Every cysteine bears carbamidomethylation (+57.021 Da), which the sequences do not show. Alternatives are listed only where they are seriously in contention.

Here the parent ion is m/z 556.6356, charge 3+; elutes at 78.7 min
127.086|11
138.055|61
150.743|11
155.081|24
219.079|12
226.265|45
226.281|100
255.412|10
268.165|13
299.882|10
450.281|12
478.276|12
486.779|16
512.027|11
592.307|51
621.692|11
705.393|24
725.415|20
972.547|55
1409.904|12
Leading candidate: AM[+15.9949]LNIHPGLLPSFGGK, 0.90
Elemental formula: C76H122N20O20S
Calculated mass: 1666.8865 Da
Mass error: -0.9 ppm
Explained intensity: 44%
Backbone bonds with an ion: 4 of 15
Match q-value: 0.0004
Protein: phosphoribosylglycinamide formyltransferase 1 (CHLRE_12g550700v5, A0A2K3D664)
Measured neutral mass: 1666.885 Da
Fragment annotation:
* 592.307 = y6
* 705.393 = y7
* 972.547 = y10
* 486.779 = y10++
* 725.415 = y14++
* 219.079 = b2
* 155.081 = b2-CH4SO
* 268.165 = b3-CH4SO
* 478.276 = internal LNIH

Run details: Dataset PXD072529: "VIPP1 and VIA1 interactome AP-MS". The study covers Synechocystis sp. PCC 6803 and Chlamydomonas reinhardtii. Recorded for this sample: extract: co-immunoprecipitation eluate, in-gel trypsin digest. Digestion enzyme: trypsin. Fragmentation was carried out by HCD.